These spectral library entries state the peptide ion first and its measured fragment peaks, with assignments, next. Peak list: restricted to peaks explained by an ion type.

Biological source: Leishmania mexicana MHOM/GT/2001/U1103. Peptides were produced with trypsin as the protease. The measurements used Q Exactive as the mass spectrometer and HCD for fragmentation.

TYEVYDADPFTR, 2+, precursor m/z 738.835
201.123 ... 0.05 "internal EV-CO"
217.134 ... 0.03 "internal PF-CO"
229.118 ... 0.02 "internal EV"
237.123 ... 0.72 "a2"
245.129 ... 0.02 "internal PF"
247.109 ... 0.02 "b2-H2O"
259.140 ... 0.03 "y2-NH3"
265.118 ... 0.29 "b2"
276.166 ... 0.02 "y2"
279.096 ... 0.02 "internal YD"
293.113 ... 0.06 "internal YE"
346.176 ... 0.02 "internal PFT"
366.165 ... 0.01 "a3"
376.151 ... 0.02 "b3-H2O"
392.181 ... 0.01 "internal YEV"
394.161 ... 0.16 "b3"
406.208 ... 0.01 "y3-NH3"
502.276 ... 0.02 "y4-H2O"
503.262 ... 0.09 "y4-NH3"
520.287 ... 1.00 "y4"
618.291 ... 0.01 "y5-NH3"
635.313 ... 0.02 "y5"
706.351 ... 0.11 "y6"
821.378 ... 0.10 "y7"
984.442 ... 0.19 "y8"
1083.509 ... 0.08 "y9"
1212.552 ... 0.09 "y10"
Posterior probability: 99%

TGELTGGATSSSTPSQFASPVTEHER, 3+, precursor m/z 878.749
185.092 ... 0.18 "internal PS"
186.088 ... 0.03 "internal GGA"
187.072 ... 0.10 "internal GE"
189.087 ... 0.04 "internal TS"
197.129 ... 0.07 "internal PV"
198.088 ... 0.03 "internal SQ-H2O"
215.139 ... 0.07 "internal LT"
216.098 ... 0.08 "internal SQ"
243.134 ... 0.08 "internal EL"
260.124 ... 0.06 "a3"
287.134 ... 0.07 "y2-NH3"
288.119 ... 0.70 "b3"
295.139 ... 0.17 "internal PSQ-H2O"
300.155 ... 0.06 "internal GEL"
304.160 ... 0.05 "y2"
313.150 ... 0.22 "internal PSQ"
368.156 ... 0.05 "internal TEH"
383.193 ... 0.07 "b4-H2O"
424.189 ... 0.04 "y3-NH3"
441.221 ... 0.23 "y3"
484.243 ... 0.07 "b5-H2O"
570.261 ... 0.08 "y4"
669.323 ... 0.06 "b8-H2O"
671.308 ... 0.33 "y5"
770.374 ... 0.20 "y6"
850.410 ... 0.06 "y7-NH3"
867.433 ... 1.00 "y7"
954.463 ... 0.75 "y8"
1025.498 ... 0.61 "y9"
1038.495 ... 0.06 "y20++"
1132.515 ... 0.06 "b13-H2O"
1172.575 ... 0.35 "y10"
1300.607 ... 0.09 "y11"
1387.672 ... 0.08 "y12"
1484.707 ... 0.68 "y13"
Posterior probability: 99%